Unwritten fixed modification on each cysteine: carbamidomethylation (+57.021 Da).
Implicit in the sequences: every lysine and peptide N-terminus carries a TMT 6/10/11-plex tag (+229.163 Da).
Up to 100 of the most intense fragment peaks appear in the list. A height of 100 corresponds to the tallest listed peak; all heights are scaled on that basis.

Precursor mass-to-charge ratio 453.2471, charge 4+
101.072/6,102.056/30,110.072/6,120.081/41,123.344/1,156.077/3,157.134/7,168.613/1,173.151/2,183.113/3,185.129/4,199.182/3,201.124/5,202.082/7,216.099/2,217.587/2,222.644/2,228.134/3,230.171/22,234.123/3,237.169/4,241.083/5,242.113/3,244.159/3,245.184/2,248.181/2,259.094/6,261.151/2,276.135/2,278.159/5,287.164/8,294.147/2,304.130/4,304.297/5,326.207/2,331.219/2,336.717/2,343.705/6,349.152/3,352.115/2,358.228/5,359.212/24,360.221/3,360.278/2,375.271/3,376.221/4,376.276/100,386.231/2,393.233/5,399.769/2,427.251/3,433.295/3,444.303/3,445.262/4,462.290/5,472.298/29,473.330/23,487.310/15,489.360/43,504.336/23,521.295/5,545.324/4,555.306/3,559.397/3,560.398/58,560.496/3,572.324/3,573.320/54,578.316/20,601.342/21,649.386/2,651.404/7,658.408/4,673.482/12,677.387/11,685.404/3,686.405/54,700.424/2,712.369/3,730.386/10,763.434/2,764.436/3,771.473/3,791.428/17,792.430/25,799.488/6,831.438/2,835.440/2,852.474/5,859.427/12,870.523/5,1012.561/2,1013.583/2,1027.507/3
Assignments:
ion	m/z
y1 +K	376.276
y2 +Q	504.336
y3 +F	651.404
y3++	326.207
y5 +SN	852.474
b1 +E	359.212
b2 +L	472.298
b3 +E	601.342
b4 +E	730.386
b5 +E	859.427
y2-NH3	487.310
y2-NH3++	244.159
b4-H2O	712.369
b7-H2O	1027.507
a1	331.219
a2	444.303
internal SNF	349.152
Q immonium	101.072
E immonium	102.056
F immonium	120.081
tag ion	230.171
Possible identities:
1. ELEEEVSNFQK (0.99)
Modifications: only the fixed ones
Formula: C74[13C]8H130N16[15N]2O27
Calculated mass: 1808.9562 Da
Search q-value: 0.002
Protein match: Septin-11 (Septin11, B3GNI6)
Position in protein: 387-397
Organism: Rattus norvegicus
Observed mass: 1808.959 Da
Probable co-eluting peptide: QSQLLALK/3 at m/z 453.63, with b2 445.262, y2 489.360, y3 560.398, b3 573.320, y4 673.482, b4 686.405, b5 799.488, b6 870.523

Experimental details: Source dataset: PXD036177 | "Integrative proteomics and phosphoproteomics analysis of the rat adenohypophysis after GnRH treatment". The biological material was derived from Rattus norvegicus. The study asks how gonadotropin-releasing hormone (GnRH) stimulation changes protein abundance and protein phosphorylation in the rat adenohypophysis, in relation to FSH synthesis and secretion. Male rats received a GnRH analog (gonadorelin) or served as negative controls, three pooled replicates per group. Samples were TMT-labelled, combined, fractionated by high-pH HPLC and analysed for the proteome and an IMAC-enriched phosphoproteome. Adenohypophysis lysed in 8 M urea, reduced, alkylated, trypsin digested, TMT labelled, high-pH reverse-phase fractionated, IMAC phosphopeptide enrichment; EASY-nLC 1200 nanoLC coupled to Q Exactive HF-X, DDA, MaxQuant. Sample details: material: adenohypophysis; multiplexed conditions: negative control and GnRH (gonadorelin) treated. The proteins were cleaved with trypsin. Tandem mass spectra were obtained by HCD.